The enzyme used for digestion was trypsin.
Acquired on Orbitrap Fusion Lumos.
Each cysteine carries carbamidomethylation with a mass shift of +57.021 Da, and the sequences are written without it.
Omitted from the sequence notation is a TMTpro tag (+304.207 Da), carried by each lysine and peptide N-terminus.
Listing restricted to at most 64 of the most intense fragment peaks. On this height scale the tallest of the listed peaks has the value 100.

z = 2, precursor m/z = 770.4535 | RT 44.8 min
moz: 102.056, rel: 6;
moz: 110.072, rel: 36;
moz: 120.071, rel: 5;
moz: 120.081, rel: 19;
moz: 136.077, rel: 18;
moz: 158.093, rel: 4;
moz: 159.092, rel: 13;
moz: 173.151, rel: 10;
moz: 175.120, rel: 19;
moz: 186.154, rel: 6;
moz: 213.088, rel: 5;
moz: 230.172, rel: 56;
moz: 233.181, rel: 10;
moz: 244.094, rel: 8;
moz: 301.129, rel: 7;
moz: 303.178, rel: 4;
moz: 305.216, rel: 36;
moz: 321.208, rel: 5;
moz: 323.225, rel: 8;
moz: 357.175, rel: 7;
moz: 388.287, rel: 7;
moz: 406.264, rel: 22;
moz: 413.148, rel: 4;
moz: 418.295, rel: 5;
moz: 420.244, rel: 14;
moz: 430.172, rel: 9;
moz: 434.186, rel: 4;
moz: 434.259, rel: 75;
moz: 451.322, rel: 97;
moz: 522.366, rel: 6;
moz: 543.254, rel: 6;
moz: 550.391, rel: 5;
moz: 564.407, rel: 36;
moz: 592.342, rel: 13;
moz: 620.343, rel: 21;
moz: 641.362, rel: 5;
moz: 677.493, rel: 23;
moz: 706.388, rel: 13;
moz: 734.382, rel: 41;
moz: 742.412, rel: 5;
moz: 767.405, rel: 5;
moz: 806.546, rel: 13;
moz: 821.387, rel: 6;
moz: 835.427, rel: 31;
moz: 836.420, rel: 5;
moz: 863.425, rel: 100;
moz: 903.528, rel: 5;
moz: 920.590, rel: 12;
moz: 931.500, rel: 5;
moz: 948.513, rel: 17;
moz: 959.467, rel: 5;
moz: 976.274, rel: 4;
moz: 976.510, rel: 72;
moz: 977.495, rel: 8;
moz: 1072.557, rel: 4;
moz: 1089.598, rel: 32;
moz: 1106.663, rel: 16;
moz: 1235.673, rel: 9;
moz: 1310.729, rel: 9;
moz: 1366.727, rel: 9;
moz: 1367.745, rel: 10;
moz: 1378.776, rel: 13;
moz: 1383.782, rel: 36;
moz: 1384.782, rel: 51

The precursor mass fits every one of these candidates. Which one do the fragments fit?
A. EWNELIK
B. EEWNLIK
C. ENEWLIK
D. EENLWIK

Best fit: A

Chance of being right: 0.90
Annotation: 863.43 b_4, 451.32 y_1, 434.26 b_1, 976.51 b_5, 734.38 b_3, 305.22 intact tag, 564.41 y_2, 1089.60 b_6, 835.43 a_4, 677.49 y_3, 406.26 a_1, 620.34 b_2, 948.51 a_5, 1106.66 y_6, 592.34 a_2, 806.55 y_4, 159.09 Imm-W, 706.39 a_3, 920.59 y_5, 430.17 internal WNE, 244.09 internal NE, 301.13 internal WN, 102.06 Imm-E, 1072.56 b_6-NH3